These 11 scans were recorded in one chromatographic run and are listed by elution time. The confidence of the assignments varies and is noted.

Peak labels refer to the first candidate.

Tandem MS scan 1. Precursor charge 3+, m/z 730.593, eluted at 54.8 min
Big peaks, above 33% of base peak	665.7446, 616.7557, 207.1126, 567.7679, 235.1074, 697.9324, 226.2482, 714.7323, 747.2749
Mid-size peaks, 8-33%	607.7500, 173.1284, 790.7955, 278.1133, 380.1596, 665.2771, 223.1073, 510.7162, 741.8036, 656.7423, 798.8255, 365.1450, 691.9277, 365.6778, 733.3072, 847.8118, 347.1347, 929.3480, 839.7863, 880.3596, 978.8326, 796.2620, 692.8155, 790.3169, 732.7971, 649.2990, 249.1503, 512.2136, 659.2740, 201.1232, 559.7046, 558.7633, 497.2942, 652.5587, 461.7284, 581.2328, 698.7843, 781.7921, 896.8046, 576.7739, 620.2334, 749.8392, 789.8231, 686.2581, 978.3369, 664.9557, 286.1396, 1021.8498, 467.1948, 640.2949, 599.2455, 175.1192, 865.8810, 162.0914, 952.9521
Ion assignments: 175.1192 is y1, 207.1126 is a2, 235.1074 is b2, 249.1503 is y4-H3PO4^2+, 278.1133 is int YN, 347.1347 is int SYN-H2O, 365.1450 is int SYN, 380.1596 is b3-H2O, 497.2942 is y4-H3PO4, 512.2136 is b4, 559.7046 is y9-H3PO4^2+, 581.2328 is b5-H2O, 599.2455 is b5, 652.5587 is y15^3+, 665.7446 is y11-H3PO4^2+, 697.9324 is precursor-H3PO4^3+, 714.7323 is y11^2+, 747.2749 is y12-H3PO4^2+, 790.7955 is y13-H3PO4^2+, 796.2620 is y12^2+, 839.7863 is y13^2+, 847.8118 is y14-H3PO4^2+, 896.8046 is y14^2+, 929.3480 is y15-H3PO4^2+, 978.3369 is y15^2+, 978.8326 is y15^2+ 13C, 1021.8498 is y16^2+
Best candidate: FSYNSYPDSAES[Phospho]S[Phospho]PRS[Phospho]R
Est. probability: 75%
Also possible: FSYNSYPDS[Phospho]AESS[Phospho]PRS[Phospho]R (confidence 20%)

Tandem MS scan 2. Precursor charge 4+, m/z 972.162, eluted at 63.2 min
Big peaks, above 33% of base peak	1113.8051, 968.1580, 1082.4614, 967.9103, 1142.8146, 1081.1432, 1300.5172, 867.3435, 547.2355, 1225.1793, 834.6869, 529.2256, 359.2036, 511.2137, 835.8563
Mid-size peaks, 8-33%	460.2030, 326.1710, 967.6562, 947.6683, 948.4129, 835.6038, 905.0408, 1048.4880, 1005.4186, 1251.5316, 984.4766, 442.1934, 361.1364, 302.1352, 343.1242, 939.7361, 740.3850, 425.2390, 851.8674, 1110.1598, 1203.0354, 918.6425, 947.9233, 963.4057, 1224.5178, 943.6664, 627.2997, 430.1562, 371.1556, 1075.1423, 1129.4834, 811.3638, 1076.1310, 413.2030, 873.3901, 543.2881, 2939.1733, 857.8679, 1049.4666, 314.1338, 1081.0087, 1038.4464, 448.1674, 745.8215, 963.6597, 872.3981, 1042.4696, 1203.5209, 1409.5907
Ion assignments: 302.1352 is b3, 314.1338 is int SPE, 326.1710 is int PEV, 359.2036 is y3, 361.1364 is int DSSA, 371.1556 is b4-H2O, 413.2030 is int SPEV, 425.2390 is int PEVV, 442.1934 is b5-H2O, 460.2030 is b5, 529.2256 is b6-H2O, 543.2881 is y5, 547.2355 is b6, 627.2997 is int PEVVSD, 745.8215 is y13^2+, 851.8674 is y15^2+, 867.3435 is y23^3+, 872.3981 is b9, 905.0408 is y24^3+, 918.6425 is y34^4+, 947.6683 is precursor-H3PO4^4+, 947.9233 is precursor-H3PO4^4+ 13C, 967.6562 is precursor-H2O^4+, 967.9103 is precursor-NH3^4+, 968.1580 is precursor-NH3^4+ 13C, 984.4766 is y10-H3PO4, 1005.4186 is y27^3+, 1038.4464 is y28^3+, 1082.4614 is y10, 1113.8051 is y30^3+, 1142.8146 is y31^3+, 1224.5178 is y34^3+, 1251.5316 is y23-H3PO4^2+, 1300.5172 is y23^2+
Best candidate: VDSSASPEVVSDLPPS[Phospho]S[Phospho]PKGSPDRHDPSTSS[Phospho]PSPSR
Est. probability: 40%
Also possible: VDSSASPEVVSDLPPSS[Phospho]PKGS[Phospho]PDRHDPS[Phospho]TSSPSPSR (confidence 20%); VDSSASPEVVSDLPPS[Phospho]S[Phospho]PKGSPDRHDPSTS[Phospho]SPSPSR (confidence 15%); VDSSASPEVVSDLPPS[Phospho]S[Phospho]PKGSPDRHDPS[Phospho]TSSPSPSR (confidence 5%)

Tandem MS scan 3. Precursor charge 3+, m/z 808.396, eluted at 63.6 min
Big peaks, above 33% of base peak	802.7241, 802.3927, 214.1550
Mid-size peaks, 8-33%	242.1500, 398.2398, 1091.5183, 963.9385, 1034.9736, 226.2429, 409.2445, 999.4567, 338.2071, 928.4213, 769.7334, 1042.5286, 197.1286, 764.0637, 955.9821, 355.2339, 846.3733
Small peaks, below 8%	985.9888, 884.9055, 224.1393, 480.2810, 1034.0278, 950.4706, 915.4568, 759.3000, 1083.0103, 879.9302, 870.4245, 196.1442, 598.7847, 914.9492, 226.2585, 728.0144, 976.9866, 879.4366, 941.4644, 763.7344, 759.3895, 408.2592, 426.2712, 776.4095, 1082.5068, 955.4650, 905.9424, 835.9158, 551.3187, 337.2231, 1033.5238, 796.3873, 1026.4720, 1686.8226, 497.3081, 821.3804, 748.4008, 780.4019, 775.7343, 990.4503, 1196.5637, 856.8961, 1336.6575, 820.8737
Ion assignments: 214.1550 is a2, 224.1393 is b2-H2O, 242.1500 is b2, 337.2231 is b3-H2O, 338.2071 is b3-NH3, 355.2339 is b3, 398.2398 is y4, 408.2592 is b4-H2O, 409.2445 is b4-NH3, 426.2712 is b4, 480.2810 is b5-NH3, 497.3081 is b5, 551.3187 is b6-NH3, 598.7847 is y11^2+, 728.0144 is y22^3+, 748.4008 is y8-H3PO4, 775.7343 is precursor-H3PO4^3+, 780.4019 is b16-H2O^2+, 802.3927 is precursor-H2O^3+, 802.7241 is precursor-NH3^3+, 820.8737 is y15^2+, 821.3804 is y15^2+ 13C, 835.9158 is y17-H3PO4^2+, 846.3733 is y8, 879.4366 is y18-H3PO4^2+, 884.9055 is y17^2+, 914.9492 is y19-H3PO4^2+, 915.4568 is y19-H3PO4^2+ 13C, 928.4213 is y18^2+, 950.4706 is y20-H3PO4^2+, 963.9385 is y19^2+, 985.9888 is y21-H3PO4^2+, 990.4503 is y20-H2O^2+, 999.4567 is y20^2+, 1026.4720 is y21-NH3^2+, 1034.9736 is y21^2+, 1042.5286 is y22-H3PO4^2+, 1082.5068 is y22-H2O^2+, 1083.0103 is y22-NH3^2+, 1091.5183 is y22^2+, 1196.5637 is y11
Best candidate: QILAAASGALESN[Deamidated]GRHPPS[Phospho]SPPGK
Est. probability: 90%
Formula: C100H164N31O37P
Calculated monoisotopic mass: 2422.1642 Da
Explained intensity: 79%

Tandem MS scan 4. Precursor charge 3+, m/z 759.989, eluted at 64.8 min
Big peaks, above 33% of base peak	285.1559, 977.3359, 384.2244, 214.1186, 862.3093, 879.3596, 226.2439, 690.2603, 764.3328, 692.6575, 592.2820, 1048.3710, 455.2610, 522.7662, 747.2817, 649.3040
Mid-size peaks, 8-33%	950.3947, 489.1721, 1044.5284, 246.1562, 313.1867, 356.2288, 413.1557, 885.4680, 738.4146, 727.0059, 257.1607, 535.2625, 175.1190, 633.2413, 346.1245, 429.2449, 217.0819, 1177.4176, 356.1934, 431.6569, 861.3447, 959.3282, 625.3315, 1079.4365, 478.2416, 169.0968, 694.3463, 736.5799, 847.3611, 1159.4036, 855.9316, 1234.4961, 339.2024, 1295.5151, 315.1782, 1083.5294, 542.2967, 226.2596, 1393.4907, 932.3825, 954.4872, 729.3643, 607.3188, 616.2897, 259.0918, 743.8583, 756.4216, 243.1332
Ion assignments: 175.1190 is y1, 214.1186 is b3, 217.0819 is int ES, 243.1332 is int LE, 246.1562 is y2, 257.1607 is a4, 259.0918 is int EE, 285.1559 is b4, 313.1867 is int AAAV, 315.1782 is y3-H3PO4, 346.1245 is int ESE, 356.2288 is a5, 384.2244 is b5, 413.1557 is y3, 431.6569 is y8^2+, 455.2610 is b6, 478.2416 is y4-H3PO4, 489.1721 is y9^2+, 535.2625 is y5-H3PO4, 542.2967 is b7, 592.2820 is y6-H3PO4, 625.3315 is b8-H2O, 633.2413 is y5, 649.3040 is y7-H3PO4, 690.2603 is y6, 738.4146 is b9-H2O, 747.2817 is y7, 756.4216 is b9, 764.3328 is y8-H3PO4, 862.3093 is y8, 879.3596 is y9-H3PO4, 885.4680 is b10, 950.3947 is y10-H3PO4, 954.4872 is b11-H2O, 959.3282 is y9-H2O, 977.3359 is y9, 1048.3710 is y10, 1079.4365 is y11-H3PO4, 1083.5294 is b12-H2O, 1159.4036 is y11-H2O, 1177.4176 is y11, 1295.5151 is y13-H3PO4, 1393.4907 is y13
Best candidate: AAAAVASTLESEEADN[Deamidated]GGGYS[Phospho]AR
Est. probability: 90%
Formula: C89H141N26O42P
Calculated monoisotopic mass: 2276.9434 Da
Explained intensity: 76%

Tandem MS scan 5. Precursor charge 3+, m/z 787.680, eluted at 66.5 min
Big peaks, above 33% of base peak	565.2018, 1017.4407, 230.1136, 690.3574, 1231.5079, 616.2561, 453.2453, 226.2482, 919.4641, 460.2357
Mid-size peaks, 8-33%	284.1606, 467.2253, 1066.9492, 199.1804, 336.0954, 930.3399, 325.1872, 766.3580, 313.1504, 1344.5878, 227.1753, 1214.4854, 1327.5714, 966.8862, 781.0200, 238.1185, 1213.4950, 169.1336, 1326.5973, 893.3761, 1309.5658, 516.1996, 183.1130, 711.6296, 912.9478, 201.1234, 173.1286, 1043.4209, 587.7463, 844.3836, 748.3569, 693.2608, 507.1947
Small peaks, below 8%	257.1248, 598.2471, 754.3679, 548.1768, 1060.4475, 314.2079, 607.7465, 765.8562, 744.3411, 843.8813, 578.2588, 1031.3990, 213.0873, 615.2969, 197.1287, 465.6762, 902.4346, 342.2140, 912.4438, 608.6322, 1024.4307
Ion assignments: 169.1336 is int PV-CO, 173.1286 is a2, 183.1130 is b2-H2O, 197.1287 is int PV, 201.1234 is b2, 213.0873 is y2-NH3, 230.1136 is y2, 257.1248 is int QQ, 284.1606 is b3-H2O, 313.1504 is y3-H3PO4, 325.1872 is int PVQ, 336.0954 is int PGT[Phospho], 453.2453 is int PVQQ, 467.2253 is y5-H3PO4, 548.1768 is y5-NH3, 565.2018 is y5, 615.2969 is b6, 693.2608 is y6, 744.3411 is b7, 919.4641 is y9-H3PO4, 1017.4407 is y9, 1043.4209 is b10-NH3, 1060.4475 is b10, 1213.4950 is b12-H2O, 1214.4854 is b12-NH3, 1231.5079 is b12, 1327.5714 is b13-NH3, 1344.5878 is b13
Best candidate: VTTPSEEDSNNGLPVQQPGT[Phospho]PN
Est. probability: 90%
Formula: C94H150N27O42P
Calculated monoisotopic mass: 2360.0169 Da
Explained intensity: 57%
Peptide ends: one end was not made by the enzyme

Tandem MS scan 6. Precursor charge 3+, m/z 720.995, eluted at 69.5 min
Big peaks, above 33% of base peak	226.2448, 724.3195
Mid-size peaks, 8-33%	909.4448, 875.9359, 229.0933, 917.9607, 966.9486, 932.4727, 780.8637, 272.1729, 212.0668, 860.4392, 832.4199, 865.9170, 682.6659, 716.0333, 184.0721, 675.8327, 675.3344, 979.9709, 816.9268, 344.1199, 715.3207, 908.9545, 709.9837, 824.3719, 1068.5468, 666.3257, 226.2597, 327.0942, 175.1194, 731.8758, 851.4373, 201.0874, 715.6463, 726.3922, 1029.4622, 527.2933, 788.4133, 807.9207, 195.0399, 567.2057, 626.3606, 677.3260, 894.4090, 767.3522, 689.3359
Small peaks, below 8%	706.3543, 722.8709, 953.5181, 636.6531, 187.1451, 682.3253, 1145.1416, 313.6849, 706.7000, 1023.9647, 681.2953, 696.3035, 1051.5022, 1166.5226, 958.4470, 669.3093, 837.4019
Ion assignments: 175.1194 is y1, 212.0668 is b2-NH3, 229.0933 is b2, 272.1729 is y2, 327.0942 is b3-NH3, 344.1199 is b3, 527.2933 is y5-H3PO4, 669.3093 is b14^2+, 675.3344 is y15-H3PO4^2+, 675.8327 is y15-H3PO4^2+ 13C, 696.3035 is y6, 715.3207 is precursor-NH3^3+, 724.3195 is y15^2+, 726.3922 is y8-H3PO4, 731.8758 is y16-H3PO4^2+, 767.3522 is y7, 780.8637 is y16^2+, 788.4133 is y17-H3PO4^2+, 816.9268 is y18-H3PO4^2+, 824.3719 is y8, 837.4019 is y17^2+, 860.4392 is y19-H3PO4^2+, 865.9170 is y18^2+, 909.4448 is y19^2+, 917.9607 is y20-H3PO4^2+, 953.5181 is y11-H3PO4, 958.4470 is y20-NH3^2+, 966.9486 is y20^2+, 1023.9647 is y21^2+, 1051.5022 is y11, 1068.5468 is y12-H3PO4, 1166.5226 is y12
Best candidate: NNDSGLLGSHN[Deamidated]GGLGAAS[Phospho]SVPR
Est. probability: 90%
Formula: C84H138N29O36P
Calculated monoisotopic mass: 2159.9597 Da
Explained intensity: 51%

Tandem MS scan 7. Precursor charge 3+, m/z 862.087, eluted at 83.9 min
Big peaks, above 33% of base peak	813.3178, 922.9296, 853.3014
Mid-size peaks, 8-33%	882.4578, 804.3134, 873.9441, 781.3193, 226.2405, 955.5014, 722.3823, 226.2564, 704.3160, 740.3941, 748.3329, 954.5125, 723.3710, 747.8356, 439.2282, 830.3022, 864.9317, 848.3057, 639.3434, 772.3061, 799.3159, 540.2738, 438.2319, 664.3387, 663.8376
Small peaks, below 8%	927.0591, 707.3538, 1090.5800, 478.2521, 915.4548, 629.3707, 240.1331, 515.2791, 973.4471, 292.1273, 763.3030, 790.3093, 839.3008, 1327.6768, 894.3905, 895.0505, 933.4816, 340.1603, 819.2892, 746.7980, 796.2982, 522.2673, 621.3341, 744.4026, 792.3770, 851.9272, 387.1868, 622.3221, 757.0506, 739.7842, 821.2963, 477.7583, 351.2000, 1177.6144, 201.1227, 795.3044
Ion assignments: 201.1227 is b2, 477.7583 is y9^2+, 522.2673 is b5-H2O, 540.2738 is b5, 621.3341 is b6-H2O, 622.3221 is b6-NH3, 629.3707 is y6, 639.3434 is b6, 722.3823 is b7-H2O, 723.3710 is b7-NH3, 740.3941 is b7, 954.5125 is y9, 1090.5800 is b11, 1177.6144 is b12
Best candidate: LSPQNVTPPGVSPSTS[Phospho]PNNGNLVAR selected as M+1
Est. probability: 55%
Also possible: LSPQNVTPPGVS[Phospho]PSTSPNNGNLVAR selected as M+1 (confidence 20%); LSPQNVTPPGVSPS[Phospho]TSPNNGNLVAR selected as M+1 (confidence 5%); LSPQNVTPPGVSPST[Phospho]SPNNGNLVAR selected as M+1 (confidence 5%)

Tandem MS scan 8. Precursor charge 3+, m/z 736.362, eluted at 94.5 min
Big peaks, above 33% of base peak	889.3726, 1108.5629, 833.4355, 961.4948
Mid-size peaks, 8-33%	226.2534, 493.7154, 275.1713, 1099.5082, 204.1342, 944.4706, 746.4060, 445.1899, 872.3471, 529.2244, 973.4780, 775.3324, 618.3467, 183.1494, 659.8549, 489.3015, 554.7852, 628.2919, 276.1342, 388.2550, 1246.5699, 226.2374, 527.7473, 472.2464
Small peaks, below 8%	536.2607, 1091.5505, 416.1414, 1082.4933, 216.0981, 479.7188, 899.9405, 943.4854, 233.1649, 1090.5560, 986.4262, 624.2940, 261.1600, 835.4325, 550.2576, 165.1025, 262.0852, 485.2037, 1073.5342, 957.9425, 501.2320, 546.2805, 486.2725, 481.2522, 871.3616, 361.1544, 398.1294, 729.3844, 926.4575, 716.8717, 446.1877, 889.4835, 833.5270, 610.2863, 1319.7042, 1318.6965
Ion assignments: 204.1342 is y2, 216.0981 is int QS, 233.1649 is int LF-CO, 261.1600 is int LF, 262.0852 is int M[Oxidation]N, 275.1713 is y3, 276.1342 is int FQ, 361.1544 is int VM[Oxidation]N, 388.2550 is y4, 398.1294 is b4-H2O, 416.1414 is b4, 446.1877 is int SQET, 472.2464 is y9-H2O^2+, 481.2522 is y9^2+, 486.2725 is int PLFQ, 489.3015 is y5, 501.2320 is a5, 529.2244 is b5, 554.7852 is y10^2+, 610.2863 is b6-H2O, 618.3467 is y6, 628.2919 is b6, 659.8549 is y12^2+, 716.8717 is y13^2+, 729.3844 is y7-NH3, 746.4060 is y7, 775.3324 is b7, 833.4355 is y8, 871.3616 is b8-H2O, 872.3471 is b8-NH3, 889.3726 is b8, 943.4854 is y9-H2O, 944.4706 is y9-NH3, 961.4948 is y9, 986.4262 is b9, 1082.4933 is b10-NH3, 1090.5560 is y10-H2O, 1091.5505 is y10-H2O 13C, 1099.5082 is b10, 1108.5629 is y10, 1246.5699 is b11, 1318.6965 is y12, 1319.7042 is y12 13C
Best candidate: DN[Deamidated]GQIVM[Oxidation]NPLFQSQETIAGK
Est. probability: 95%
Formula: C94H151N25O34S
Calculated monoisotopic mass: 2206.0576 Da
Explained intensity: 77%

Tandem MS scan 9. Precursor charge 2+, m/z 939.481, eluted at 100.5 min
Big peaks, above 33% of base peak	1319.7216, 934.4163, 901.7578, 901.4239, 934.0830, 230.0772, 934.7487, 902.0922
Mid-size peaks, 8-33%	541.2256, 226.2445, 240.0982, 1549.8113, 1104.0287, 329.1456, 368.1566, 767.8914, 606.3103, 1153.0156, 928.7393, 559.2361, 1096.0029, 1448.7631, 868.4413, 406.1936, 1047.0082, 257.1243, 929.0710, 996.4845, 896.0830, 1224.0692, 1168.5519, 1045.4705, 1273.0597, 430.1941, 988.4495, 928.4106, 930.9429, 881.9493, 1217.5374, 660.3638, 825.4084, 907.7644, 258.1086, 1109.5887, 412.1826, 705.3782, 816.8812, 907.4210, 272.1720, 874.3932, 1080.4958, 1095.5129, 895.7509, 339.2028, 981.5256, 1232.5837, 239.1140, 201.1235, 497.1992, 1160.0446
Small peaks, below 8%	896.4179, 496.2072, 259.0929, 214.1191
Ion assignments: 230.0772 is b2, 329.1456 is b3, 339.2028 is int PIQ, 406.1936 is y4, 412.1826 is b4-H2O, 430.1941 is b4, 541.2256 is b5-H2O, 559.2361 is b5, 606.3103 is y6, 660.3638 is y12^2+, 705.3782 is y7, 868.4413 is y8, 981.5256 is y9, 1109.5887 is y10, 1319.7216 is y12, 1448.7631 is y13, 1549.8113 is y14
Best candidate: NN[Deamidated]VTEPIQLYVTVGSDK
Est. probability: 65%
Also possible: N[Deamidated]NVTEPIQLYVTVGSDK (confidence 35%)

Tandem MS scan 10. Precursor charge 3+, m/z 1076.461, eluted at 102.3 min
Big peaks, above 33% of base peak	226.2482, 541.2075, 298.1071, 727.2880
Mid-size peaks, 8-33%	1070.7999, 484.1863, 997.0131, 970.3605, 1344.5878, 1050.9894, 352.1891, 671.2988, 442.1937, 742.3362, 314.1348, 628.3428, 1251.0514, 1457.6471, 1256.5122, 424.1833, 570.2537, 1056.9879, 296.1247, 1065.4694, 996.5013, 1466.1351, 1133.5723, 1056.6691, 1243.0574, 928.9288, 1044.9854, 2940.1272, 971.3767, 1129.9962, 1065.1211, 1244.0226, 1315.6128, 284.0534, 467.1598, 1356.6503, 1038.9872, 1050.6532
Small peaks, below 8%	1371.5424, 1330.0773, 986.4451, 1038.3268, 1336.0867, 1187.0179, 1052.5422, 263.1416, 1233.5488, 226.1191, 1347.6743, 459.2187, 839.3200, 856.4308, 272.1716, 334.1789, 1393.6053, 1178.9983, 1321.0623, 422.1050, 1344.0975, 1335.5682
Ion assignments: 296.1247 is b3-H2O, 298.1071 is y2, 314.1348 is b3, 424.1833 is b4-H2O, 442.1937 is b4, 459.2187 is int TQQT, 467.1598 is y3-NH3, 484.1863 is y3, 541.2075 is y4, 570.2537 is b5, 671.2988 is b6, 727.2880 is y5, 742.3362 is b7, 928.9288 is b16^2+, 970.3605 is y7, 986.4451 is b17^2+, 1065.4694 is b19^2+, 1070.7999 is precursor-NH3^3+, 1251.0514 is b22^2+, 1256.5122 is y10, 1321.0623 is y22-NH3^2+, 1335.5682 is b23-NH3^2+, 1344.0975 is b23^2+, 1344.5878 is b23^2+ 13C, 1371.5424 is y11, 1393.6053 is y23^2+
Best candidate: DPTQQTAIDNFM[Oxidation]VHELDGTQNEWGWC[Trioxidation]K
Est. probability: 85%
Formula: C137H199N37O50S2
Calculated monoisotopic mass: 3226.3608 Da
Explained intensity: 52%

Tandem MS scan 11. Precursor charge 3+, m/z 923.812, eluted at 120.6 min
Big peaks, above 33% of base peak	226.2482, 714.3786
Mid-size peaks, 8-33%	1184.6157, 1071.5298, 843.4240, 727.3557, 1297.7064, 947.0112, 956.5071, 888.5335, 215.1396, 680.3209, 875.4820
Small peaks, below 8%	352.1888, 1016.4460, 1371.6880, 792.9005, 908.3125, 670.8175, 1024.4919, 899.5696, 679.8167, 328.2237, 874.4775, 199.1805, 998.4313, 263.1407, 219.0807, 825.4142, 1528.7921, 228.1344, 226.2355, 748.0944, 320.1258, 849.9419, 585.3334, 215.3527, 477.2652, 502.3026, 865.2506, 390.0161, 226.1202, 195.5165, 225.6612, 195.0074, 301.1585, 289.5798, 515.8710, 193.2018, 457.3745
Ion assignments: 219.0807 is b2, 320.1258 is b3, 328.2237 is int TLI, 502.3026 is y4, 714.3786 is y6, 825.4142 is y7-H2O, 843.4240 is y7, 956.5071 is y8, 998.4313 is b9-H2O, 1016.4460 is b9, 1071.5298 is y9, 1184.6157 is y10, 1297.7064 is y11
Best candidate: AM[Oxidation]TAYGYEILQTLIIDIEPDQQVK selected as M+1
Est. probability: 90%
Formula: C124H198N28O41S
Calculated monoisotopic mass: 2767.3990 Da
Explained intensity: 35%

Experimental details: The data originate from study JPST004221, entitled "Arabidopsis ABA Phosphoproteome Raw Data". Source organism: Arabidopsis thaliana. Recorded for this sample: strain: Col-0; genotype: wild type; material: root; treatment: abscisic acid (ABA); dose: 50 µM; time: 0 min; extract: phosphopeptide enrichment (HAMMOC). Proteolysis: trypsin. These are HCD spectra acquired on Q Exactive.